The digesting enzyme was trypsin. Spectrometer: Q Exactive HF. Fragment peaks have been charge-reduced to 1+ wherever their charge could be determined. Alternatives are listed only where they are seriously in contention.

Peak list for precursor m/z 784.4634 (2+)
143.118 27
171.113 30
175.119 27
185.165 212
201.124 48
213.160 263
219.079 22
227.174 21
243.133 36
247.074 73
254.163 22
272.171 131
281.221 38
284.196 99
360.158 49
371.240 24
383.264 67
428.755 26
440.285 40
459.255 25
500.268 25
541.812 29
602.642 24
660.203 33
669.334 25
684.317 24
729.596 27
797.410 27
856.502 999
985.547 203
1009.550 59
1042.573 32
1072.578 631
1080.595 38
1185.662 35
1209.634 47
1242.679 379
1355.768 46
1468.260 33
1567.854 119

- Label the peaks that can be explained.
  y1+ +R 175.119 | y2+ +P 272.171 | y3+ +V 371.240 | y7+ 856.502 | y7++ 428.755 | y8+ +E 985.547 | y9+ +S 1072.578 | y10+ +L 1185.662 | y11+ +G 1242.679 | y12+ +L 1355.768 | b2+ +VL 213.160 | b4+ +LG 383.264 | y2-H2O+ 254.163 | a2+ 185.165 | int(LG-CO) 143.118 | int(LG) 171.113 | int(LS) 201.124 | int(LL) 227.174 | int(LLG) 284.196

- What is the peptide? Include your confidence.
  VLLGLSEPIFQVPR - high